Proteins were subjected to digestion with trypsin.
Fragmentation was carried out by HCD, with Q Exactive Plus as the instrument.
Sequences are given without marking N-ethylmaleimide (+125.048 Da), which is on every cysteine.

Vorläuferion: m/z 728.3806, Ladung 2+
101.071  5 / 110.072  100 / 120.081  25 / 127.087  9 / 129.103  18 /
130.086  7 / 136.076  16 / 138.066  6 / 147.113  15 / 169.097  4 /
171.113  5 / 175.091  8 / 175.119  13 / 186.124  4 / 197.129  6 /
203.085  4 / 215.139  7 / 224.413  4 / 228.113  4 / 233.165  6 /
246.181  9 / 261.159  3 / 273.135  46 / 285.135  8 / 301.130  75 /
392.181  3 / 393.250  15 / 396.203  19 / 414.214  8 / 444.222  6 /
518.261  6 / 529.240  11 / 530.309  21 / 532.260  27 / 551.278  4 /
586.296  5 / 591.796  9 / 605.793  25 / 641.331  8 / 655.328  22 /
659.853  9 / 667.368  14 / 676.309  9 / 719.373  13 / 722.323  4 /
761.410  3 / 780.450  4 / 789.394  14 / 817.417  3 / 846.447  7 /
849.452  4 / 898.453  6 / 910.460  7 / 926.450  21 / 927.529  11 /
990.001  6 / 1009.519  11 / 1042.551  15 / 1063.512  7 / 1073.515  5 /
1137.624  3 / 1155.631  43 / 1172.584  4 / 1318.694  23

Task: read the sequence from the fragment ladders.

The neutral mass is 1454.747 Da for the 2+ precursor at m/z 728.3806.

y-ion series, C-terminus onward, starting at 19.018 (water plus a proton):
y1 147.113: +128.095 = K
y2 246.181: +99.068 = V
y3 393.250: +147.069 = F
y4 530.309: +137.059 = H
y5 667.368: +137.059 = H
y6 780.450: +113.082 = L/I
y7 927.529: +147.079 = F
y8 1042.551: +115.022 = D
y9 1155.631: +113.080 = L/I
y10 1318.694: +163.063 = Y
Step from the final y ion to the whole peptide (MH+): 137.06 = H

Stepping through the b ions from the N-terminus, beginning from a proton (1.007):
b2 301.130: +300.123 = maybe H + Y, or N + W; order not shown
b3 414.214: +113.084 = L/I
b4 529.240: +115.026 = D
b5 676.309: +147.069 = F
b6 789.394: +113.085 = L/I
b7 926.450: +137.056 = H
b8 1063.512: +137.062 = H
From the end of the b ladder to the whole peptide (MH+, less water): 374.23 = a stretch that the mass alone does not identify

With a calculated mass of 1454.746 Da, HYLDFIHHFVK is the matched peptide. The steps do not tell L from I, so the letters chosen there are not shown by the ladders.

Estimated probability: 99%
Explained peaks:
110.072: imm(H)
120.081: imm(F)
129.103: y1-H2O
130.086: y1-NH3
136.076: imm(Y)
147.113: y1
233.165: int. FI-CO
246.181: y2
261.159: int. FI
273.135: a2
285.135: int. HF
301.130: b2
392.181: int. YLD
393.250: y3
396.203: b3-H2O
414.214: b3
529.240: b4
530.309: y4
532.260: b8 2+
605.793: b9 2+
655.328: b10 2+
659.853: y10 2+
667.368: y5
676.309: b5
719.373: prec-H2O 2+
780.450: y6
789.394: b6
898.453: a7
926.450: b7
927.529: y7
1042.551: y8
1063.512: b8
1137.624: y9-H2O
1155.631: y9
1318.694: y10